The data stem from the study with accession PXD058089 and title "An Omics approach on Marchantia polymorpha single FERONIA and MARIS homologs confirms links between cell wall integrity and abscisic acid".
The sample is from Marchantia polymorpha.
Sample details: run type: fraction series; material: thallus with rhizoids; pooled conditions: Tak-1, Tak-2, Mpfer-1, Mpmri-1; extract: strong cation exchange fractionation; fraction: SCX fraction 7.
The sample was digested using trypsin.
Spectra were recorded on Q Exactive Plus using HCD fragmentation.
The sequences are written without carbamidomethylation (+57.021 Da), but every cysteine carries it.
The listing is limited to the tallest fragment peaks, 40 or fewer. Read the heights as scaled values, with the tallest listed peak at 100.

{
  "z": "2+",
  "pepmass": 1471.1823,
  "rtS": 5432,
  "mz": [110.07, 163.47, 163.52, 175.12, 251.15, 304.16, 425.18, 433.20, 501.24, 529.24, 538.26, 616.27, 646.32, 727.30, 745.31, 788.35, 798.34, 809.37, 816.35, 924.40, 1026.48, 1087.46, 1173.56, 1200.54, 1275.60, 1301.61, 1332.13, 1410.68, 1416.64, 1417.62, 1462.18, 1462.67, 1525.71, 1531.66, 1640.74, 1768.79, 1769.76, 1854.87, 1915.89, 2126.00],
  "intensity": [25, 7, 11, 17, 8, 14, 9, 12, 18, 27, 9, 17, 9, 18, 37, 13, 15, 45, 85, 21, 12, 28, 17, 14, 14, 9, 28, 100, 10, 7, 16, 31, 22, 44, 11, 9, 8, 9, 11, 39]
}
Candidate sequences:
- YDIHSEAPLFQDDPLLYDYNVEER (prob. 99%)
Calculated mass: 2940.3454 Da
Mass error: +1.6 ppm
Share of listed intensity explained: 95%
Bond coverage: 19 of 23
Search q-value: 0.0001
Observed mass: 2940.350 Da
Order not shown by the fragments: Y1-D2, P8-L9, P14-L15, N20-V21
What each peak is:
  110.07 imm. H
  175.12 y1
  251.15 int(IH)
  304.16 y2
  425.18 int(HSEA)
  433.20 y3
  501.24 a4
  529.24 b4
  616.27 b5
  646.32 y5
  727.30 b6-H2O
  745.31 b6
  788.35 a7
  798.34 b7-H2O
  809.37 y6
  816.35 b7
  924.40 y7
  1026.48 b9
  1087.46 y8
  1173.56 b10
  1200.54 y9
  1275.60 y21²⁺
  1301.61 b11
  1332.13 y22²⁺
  1410.68 y11
  1416.64 b12
  1462.18 precursor-H2O²⁺
  1462.67 precursor-NH3²⁺
  1525.71 y12
  1531.66 b13
  1640.74 y13
  1768.79 y14
  1854.87 b16
  1915.89 y15
  2126.00 y17